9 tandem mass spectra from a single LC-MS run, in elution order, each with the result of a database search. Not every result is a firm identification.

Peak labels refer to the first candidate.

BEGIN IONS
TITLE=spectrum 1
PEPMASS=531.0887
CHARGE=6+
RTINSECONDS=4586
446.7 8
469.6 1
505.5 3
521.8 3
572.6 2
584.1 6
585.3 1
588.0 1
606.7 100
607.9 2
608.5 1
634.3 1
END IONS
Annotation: 505.5 [b11++]
Possible peptides:
1. GSMGSP(+15.99)GHQGPP(+15.99)GSP(+15.99)GIP(+15.99)GIP(+15.99)ADAVSFEEIKK (long shot, 10%)
2. GSM(+15.99)GSP(+15.99)GHQGPP(+15.99)GSP(+15.99)GIP(+15.99)GIPADAVSFEEIKK (long shot, 10%)
3. GSMGSP(+15.99)GHQGP(+15.99)P(+15.99)GSP(+15.99)GIP(+15.99)GIPADAVSFEEIKK (long shot, 10%)
Observed mass: 3180.489 Da

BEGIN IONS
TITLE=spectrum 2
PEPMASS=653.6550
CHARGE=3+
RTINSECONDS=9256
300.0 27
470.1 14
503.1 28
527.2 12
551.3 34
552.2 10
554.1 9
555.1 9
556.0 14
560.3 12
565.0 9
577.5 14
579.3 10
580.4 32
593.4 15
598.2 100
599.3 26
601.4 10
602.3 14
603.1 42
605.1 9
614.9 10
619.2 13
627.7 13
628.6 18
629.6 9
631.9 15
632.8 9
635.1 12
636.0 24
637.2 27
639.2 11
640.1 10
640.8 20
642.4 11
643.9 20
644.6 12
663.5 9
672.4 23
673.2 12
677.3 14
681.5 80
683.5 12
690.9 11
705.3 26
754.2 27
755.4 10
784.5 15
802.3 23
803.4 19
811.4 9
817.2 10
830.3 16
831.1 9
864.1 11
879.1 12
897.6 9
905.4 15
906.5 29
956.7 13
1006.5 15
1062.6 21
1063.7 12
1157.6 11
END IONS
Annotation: 300.0 [y3]; 551.3 [y6]; 552.2 [y6 M+1]; 579.3 [b14++]; 598.2 [b7]; 599.3 [b7 M+1]; 627.7 [b15++]; 637.2 [b8-H2O]; 705.3 [y8]; 802.3 [y9]; 830.3 [b20++]; 879.1 [b21++]
Possible peptides:
1. TGDAGPVGPPGPPGPPGPPGPPS (very likely, 90%)
Molecular formula: C88H131N23O28
Theoretical neutral mass: 1957.9534 Da
Precursor error: -5.2 ppm
Observed mass: 1957.943 Da

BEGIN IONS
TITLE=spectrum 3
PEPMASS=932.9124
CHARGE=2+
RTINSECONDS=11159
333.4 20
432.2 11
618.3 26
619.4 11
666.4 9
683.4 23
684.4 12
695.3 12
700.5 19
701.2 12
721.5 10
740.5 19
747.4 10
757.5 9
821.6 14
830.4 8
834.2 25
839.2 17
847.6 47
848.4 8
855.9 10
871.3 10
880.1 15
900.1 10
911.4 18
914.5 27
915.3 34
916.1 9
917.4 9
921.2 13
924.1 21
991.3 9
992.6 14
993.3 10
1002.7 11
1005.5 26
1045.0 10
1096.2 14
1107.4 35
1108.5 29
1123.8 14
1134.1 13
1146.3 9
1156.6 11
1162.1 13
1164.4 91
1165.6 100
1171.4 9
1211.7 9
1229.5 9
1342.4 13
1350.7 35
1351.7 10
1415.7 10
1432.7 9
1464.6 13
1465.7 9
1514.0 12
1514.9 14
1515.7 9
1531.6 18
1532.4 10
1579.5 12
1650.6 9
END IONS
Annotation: 432.2 [y3]; 618.3 [y4]; 619.4 [y4 M+1]; 700.5 [b6]; 747.4 [y5]; 757.5 [b7]; 834.2 [y6]; 847.6 [y14++]; 911.4 [b9-H2O]; 917.4 [y7-H2O]; 992.6 [y8]; 1107.4 [y9]; 1108.5 [y9 M+1]; 1164.4 [y10]; 1229.5 [b12-NH3]; 1350.7 [y11]; 1351.7 [y11 M+1]; 1432.7 [b13]; 1464.6 [y12]; 1465.7 [y12 M+1]; 1531.6 [b14]; 1532.4 [b14 M+1]; 1579.5 [y13]
Possible peptides:
1. AVNDNWGN(+0.98)GTSEWVWK via the M+1 peak (likely, 80%)
Observed mass: 1863.810 Da (M+1 peak)

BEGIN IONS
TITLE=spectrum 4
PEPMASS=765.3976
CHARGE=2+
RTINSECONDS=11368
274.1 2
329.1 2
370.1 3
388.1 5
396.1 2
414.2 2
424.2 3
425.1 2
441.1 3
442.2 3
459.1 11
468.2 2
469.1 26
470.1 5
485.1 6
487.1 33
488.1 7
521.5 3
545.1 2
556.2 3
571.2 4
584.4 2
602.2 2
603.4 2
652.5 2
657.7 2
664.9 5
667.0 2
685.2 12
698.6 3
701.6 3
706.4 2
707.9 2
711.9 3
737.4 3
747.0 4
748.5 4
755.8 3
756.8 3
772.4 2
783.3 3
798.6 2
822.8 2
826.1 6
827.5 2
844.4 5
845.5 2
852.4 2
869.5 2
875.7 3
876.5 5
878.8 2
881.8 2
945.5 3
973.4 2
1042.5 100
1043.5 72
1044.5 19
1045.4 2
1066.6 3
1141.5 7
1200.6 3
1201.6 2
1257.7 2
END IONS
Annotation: 329.1 [y3]; 370.1 [b4-H2O]; 388.1 [b4]; 459.1 [a5]; 468.2 [y5-NH3]; 469.1 [b5-H2O]; 485.1 [y5]; 487.1 [b5]; 488.1 [b5 M+1]; 685.2 [y7]; 707.9 [y13++]; 755.8 [p-H2O++]; 844.4 [b8]; 845.5 [b8 M+1]; 945.5 [y9]; 973.4 [b9]; 1042.5 [y10]; 1043.5 [y10 M+1]; 1044.5 [b10]; 1045.4 [b10 M+1]; 1141.5 [y11]; 1200.6 [b12]; 1201.6 [b12 M+1]; 1257.7 [b13]
Possible peptides:
1. GGSWVPFIEAGVGPR via the M+1 peak (near certain, 99%)
Molecular formula: C71H105N19O19
Theoretical neutral mass: 1527.7834 Da
Observed mass: 1528.781 Da (M+1 peak)

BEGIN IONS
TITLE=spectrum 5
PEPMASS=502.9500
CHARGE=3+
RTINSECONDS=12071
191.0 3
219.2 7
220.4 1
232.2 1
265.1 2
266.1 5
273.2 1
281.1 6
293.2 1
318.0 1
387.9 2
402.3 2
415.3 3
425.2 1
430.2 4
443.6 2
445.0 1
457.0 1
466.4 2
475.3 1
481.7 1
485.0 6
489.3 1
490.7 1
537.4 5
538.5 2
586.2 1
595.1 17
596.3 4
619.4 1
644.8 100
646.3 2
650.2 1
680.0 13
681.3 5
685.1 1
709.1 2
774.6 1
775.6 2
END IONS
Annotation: 191.0 [a2]; 219.2 [b2]; 387.9 [y6++]; 430.2 [y10+++]; 537.4 [y8++]; 595.1 [y9++]; 644.8 [y10++]; 680.0 [y11++]
Possible peptides:
1. FAVDWLPFLNRK via the M+1 peak (very likely, 85%)
Molecular formula: C74H108N18O16
Theoretical neutral mass: 1504.8191 Da
Observed mass: 1505.828 Da (M+1 peak)

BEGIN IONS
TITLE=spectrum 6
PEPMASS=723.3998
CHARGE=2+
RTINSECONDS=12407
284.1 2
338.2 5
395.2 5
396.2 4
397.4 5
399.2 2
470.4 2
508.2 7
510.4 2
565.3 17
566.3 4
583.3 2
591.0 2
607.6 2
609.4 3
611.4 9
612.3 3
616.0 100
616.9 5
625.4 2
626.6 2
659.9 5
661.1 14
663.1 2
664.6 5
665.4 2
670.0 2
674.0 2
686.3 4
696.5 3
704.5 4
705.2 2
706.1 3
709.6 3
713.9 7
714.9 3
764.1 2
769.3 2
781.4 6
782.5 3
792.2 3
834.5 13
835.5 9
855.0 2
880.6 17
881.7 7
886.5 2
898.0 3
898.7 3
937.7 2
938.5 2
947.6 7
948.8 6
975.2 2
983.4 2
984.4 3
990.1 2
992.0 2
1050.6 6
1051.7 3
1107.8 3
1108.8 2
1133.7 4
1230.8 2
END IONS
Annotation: 338.2 [y2]; 395.2 [y3]; 508.2 [y4]; 565.3 [y5]; 566.3 [y5 M+1]; 611.4 [b5]; 612.3 [b5 M+1]; 616.0 [y11++]; 704.5 [y7-NH3]; 713.9 [p-H2O++]; 781.4 [b7]; 782.5 [b7 M+1]; 834.5 [y8]; 835.5 [y8 M+1]; 880.6 [b8]; 881.7 [b8 M+1]; 947.6 [y9]; 1050.6 [b10]; 1051.7 [b10 M+1]; 1107.8 [b11]; 1108.8 [b11 M+1]; 1133.7 [y10]
Possible peptides:
1. VDPWLLGVGLGYR via the M+1 peak (near certain, 99%)
Molecular formula: C69H105N17O17
Theoretical neutral mass: 1443.7874 Da
Observed mass: 1444.785 Da (M+1 peak)

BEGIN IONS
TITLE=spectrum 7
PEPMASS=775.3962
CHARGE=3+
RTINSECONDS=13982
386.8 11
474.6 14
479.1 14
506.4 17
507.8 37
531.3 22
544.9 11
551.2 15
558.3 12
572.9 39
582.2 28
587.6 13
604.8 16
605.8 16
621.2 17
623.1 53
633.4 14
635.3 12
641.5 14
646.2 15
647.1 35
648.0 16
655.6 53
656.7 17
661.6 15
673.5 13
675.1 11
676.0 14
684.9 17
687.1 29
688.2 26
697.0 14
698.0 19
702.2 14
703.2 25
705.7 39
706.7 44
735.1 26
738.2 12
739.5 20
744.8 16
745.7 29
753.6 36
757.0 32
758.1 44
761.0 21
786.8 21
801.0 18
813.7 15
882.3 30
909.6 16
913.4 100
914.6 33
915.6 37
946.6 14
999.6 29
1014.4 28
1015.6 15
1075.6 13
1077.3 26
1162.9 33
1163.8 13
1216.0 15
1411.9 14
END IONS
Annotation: 506.4 [y4]; 507.8 [y8++]; 582.2 [b10++]; 655.6 [b11++]; 697.0 [b12-H2O++]; 705.7 [b12++]; 813.7 [b8]; 909.6 [b15++]; 913.4 [y7]; 914.6 [y7 M+1]; 999.6 [b9]; 1014.4 [y8]; 1015.6 [y8 M+1]
Possible peptides:
1. TPPHIAPVWYFTPFYSMLR via the M+1 peak (long shot, 35%)
Observed mass: 2323.167 Da (M+1 peak)

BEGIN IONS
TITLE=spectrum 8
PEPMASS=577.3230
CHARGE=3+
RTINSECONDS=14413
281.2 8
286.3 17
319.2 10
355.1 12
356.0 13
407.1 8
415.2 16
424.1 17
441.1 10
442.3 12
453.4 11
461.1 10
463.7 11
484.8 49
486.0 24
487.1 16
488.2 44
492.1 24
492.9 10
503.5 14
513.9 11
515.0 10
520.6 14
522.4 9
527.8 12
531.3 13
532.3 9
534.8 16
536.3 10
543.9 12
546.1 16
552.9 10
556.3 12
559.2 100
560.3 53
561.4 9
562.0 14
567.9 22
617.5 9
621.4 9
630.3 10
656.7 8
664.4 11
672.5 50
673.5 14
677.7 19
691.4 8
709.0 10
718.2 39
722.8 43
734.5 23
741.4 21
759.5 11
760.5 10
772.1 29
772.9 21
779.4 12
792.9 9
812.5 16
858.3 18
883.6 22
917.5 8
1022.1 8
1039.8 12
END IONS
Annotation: 286.3 [b3 or b5++]; 442.3 [b9++]; 486.0 [b10++ or y10-H2O++]; 488.2 [y4]; 559.2 [y5]; 621.4 [b13++]; 672.5 [y6]; 673.5 [y6 M+1]; 722.8 [y14++]; 734.5 [b15++]; 741.4 [b7]; 759.5 [y7]; 772.1 [y15++]; 812.5 [b8]; 883.6 [b9]; 917.5 [y9]
Possible peptides:
1. ADVVWGLAASSLAILDK via the M+1 peak (near certain, 99%)
Molecular formula: C79H129N19O24
Theoretical neutral mass: 1727.9458 Da
Observed mass: 1728.947 Da (M+1 peak)

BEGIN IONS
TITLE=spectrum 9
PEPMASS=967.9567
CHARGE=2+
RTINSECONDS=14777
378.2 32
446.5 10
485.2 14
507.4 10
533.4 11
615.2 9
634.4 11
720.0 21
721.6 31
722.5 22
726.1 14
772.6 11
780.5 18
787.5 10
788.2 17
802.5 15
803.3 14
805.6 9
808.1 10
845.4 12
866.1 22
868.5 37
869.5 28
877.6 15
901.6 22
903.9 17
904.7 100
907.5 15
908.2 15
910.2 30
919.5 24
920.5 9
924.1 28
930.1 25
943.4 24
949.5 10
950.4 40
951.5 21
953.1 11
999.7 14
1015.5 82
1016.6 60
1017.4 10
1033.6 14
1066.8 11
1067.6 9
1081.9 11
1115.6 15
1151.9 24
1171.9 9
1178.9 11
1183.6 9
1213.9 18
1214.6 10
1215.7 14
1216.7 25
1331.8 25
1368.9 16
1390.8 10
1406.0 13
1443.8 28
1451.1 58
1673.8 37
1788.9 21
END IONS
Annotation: 378.2 [b3]; 533.4 [y6]; 634.4 [y7]; 721.6 [y8]; 802.5 [b7-H2O]; 868.5 [y9]; 910.2 [y17++]; 919.5 [b8]; 920.5 [b8 M+1]; 1015.5 [y10]; 1016.6 [y10 M+1]; 1215.7 [y12]; 1443.8 [y14]; 1673.8 [b15]
Possible peptides:
1. DFDLIDTVFFSTSNAGGK via the M+1 peak (near certain, 99%)
Molecular formula: C87H128N20O30
Theoretical neutral mass: 1932.9105 Da
Observed mass: 1933.899 Da (M+1 peak)

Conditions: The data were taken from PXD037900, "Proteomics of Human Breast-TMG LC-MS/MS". Experimental condition: organism: Homo sapiens; material: decellularized breast tissue extracellular matrix; method: nanoLC-MS/MS, LTQ-Orbitrap Elite. The protease used was trypsin. Fragmentation technique: CID. The fragment scans are low resolution (about ±0.5 m/z).